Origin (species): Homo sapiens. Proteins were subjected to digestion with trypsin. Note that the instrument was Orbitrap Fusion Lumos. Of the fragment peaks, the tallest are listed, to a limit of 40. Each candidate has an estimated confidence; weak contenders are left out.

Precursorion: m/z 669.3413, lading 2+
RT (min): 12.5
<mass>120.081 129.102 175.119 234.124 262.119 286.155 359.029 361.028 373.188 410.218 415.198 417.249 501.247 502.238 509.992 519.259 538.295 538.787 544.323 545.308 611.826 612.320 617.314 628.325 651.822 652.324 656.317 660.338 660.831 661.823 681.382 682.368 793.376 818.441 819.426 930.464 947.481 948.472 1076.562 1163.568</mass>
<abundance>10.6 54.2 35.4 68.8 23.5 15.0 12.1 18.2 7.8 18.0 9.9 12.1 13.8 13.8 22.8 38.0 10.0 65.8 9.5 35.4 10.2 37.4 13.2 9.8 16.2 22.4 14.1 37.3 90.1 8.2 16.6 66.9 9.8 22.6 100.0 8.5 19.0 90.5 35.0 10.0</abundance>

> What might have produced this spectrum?
NFKEHHQLQ(+0.98)R, probable; alternatively NFKEHHQ(+0.98)LQR, unlikely

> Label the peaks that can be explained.
* 120.08 = imm F
* 175.12 = y1
* 234.12 = a2
* 262.12 = b2
* 373.19 = b3-NH3
* 410.22 = y6(2+)
* 417.25 = y3
* 501.25 = b4-H2O
* 502.24 = b4-NH3
* 519.26 = b4
* 538.79 = y8(2+)
* 545.31 = y4
* 612.32 = y9(2+)
* 628.33 = a5
* 656.32 = b5
* 660.34 = p-H2O(2+)
* 660.83 = p-NH3(2+)
* 682.37 = y5
* 793.38 = b6
* 819.43 = y6
* 930.46 = y7-H2O
* 948.47 = y7
* 1076.56 = y8
* 1163.57 = b9

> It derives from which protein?
Dehydrogenase/reductase SDR family member 2, mitochondrial (DHRS2, Q13268), residues 235 to 244.

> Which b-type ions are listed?
b2, b4, b5, b6 and b9.